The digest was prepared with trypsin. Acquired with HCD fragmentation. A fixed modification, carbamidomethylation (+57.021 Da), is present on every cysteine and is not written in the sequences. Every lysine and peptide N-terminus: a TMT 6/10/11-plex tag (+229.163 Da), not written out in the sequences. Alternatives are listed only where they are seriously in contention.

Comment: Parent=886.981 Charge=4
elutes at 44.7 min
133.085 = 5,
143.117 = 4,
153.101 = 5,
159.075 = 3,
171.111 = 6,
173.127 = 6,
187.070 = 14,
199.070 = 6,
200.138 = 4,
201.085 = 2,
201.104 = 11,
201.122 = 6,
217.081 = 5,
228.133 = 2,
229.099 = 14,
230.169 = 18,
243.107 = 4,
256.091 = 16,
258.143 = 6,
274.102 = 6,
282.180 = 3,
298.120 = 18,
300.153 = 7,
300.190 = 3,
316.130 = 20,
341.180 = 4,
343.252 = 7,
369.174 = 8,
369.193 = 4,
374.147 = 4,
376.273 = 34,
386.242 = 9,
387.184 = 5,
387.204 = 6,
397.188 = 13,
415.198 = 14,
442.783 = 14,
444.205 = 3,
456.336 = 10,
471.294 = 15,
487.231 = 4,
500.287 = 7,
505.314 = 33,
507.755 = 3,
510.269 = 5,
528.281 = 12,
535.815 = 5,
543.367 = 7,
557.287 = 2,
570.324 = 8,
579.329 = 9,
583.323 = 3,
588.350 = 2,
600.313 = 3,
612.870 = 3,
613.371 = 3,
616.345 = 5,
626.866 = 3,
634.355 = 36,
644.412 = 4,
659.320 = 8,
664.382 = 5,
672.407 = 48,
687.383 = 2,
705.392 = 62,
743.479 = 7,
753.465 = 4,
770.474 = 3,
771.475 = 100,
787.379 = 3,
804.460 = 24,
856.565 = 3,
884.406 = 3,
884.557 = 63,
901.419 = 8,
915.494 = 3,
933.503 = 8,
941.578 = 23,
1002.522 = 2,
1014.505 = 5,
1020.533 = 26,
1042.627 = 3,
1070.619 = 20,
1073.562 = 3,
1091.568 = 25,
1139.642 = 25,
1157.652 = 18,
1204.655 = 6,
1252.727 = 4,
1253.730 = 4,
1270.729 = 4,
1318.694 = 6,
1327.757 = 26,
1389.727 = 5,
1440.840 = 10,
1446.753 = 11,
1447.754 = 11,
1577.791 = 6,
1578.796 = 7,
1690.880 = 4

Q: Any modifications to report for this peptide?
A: No modifications to list.

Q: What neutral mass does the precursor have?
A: Taking the proton mass 1.00728 off the m/z and then multiplying by 4 gives 3543.895 Da.

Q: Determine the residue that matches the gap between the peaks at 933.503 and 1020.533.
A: The gap comes to 87.030. The residue that fits is serine (S), residue mass 87.032.

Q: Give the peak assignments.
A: 376.273 -> y1 +K; 505.314 -> y2 +E; 634.355 -> y3 +E; 705.392 -> y4 +A; 804.460 -> y5 +V; 933.503 -> y6 +E; 1020.533 -> y7 +S; 1091.568 -> y8 +A; 1204.655 -> y9 +I; 1318.694 -> y10 +N; 1389.727 -> y11 +A; 1446.753 -> y12 +G; 1577.791 -> y13 +M; 1690.880 -> y14 +L; 343.252 -> b1 +L; 456.336 -> b2 +I; 543.367 -> b3 +S; 672.407 -> b4 +E; 771.475 -> b5 +V; 884.557 -> b6 +I; 941.578 -> b7 +G; 1070.619 -> b8 +E; 1157.652 -> b9 +S; 1270.729 -> b10 +L; 1327.757 -> b11 +G; 1440.840 -> b12 +I; 616.345 -> y3-H2O; 687.383 -> y4-H2O; 915.494 -> y6-H2O; 1002.522 -> y7-H2O; 1073.562 -> y8-H2O; 753.465 -> b5-H2O; 1139.642 -> b9-H2O; 1252.727 -> b10-H2O; 644.412 -> a4; 743.479 -> a5; 856.565 -> a6; 1042.627 -> a8; 143.117 -> IG-CO internal; 159.075 -> AS internal; 171.111 -> IG internal; 173.127 -> IS-CO internal; 187.070 -> GE internal; 199.070 -> SE-H2O internal; 200.138 -> NI-CO internal; 201.085 -> AE internal; 201.104 -> PM-CO internal; 201.122 -> IS internal; 217.081 -> SE internal; 228.133 -> NI internal; 229.099 -> PM internal; 243.107 -> GAN internal; 256.091 -> GES-H2O internal; 258.143 -> SLG internal; 274.102 -> GES internal; 282.180 -> SVL-H2O internal; 298.120 -> PMS-H2O internal; 300.153 -> IGE internal; 300.190 -> SVL internal; 316.130 -> PMS internal; 374.147 -> MGAN internal; 387.184 -> IGES internal; 415.198 -> PMSV internal; 528.281 -> PMSVL internal; 659.320 -> PMSVLM internal; 230.169 -> intact tag; 1253.730 -> b10-H2O 13C; 1447.754 -> y12 13C; 1578.796 -> y13 13C

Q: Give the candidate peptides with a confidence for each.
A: LISEVIGESLGIPMSVLMGANIASEVAEEK, very high, 99%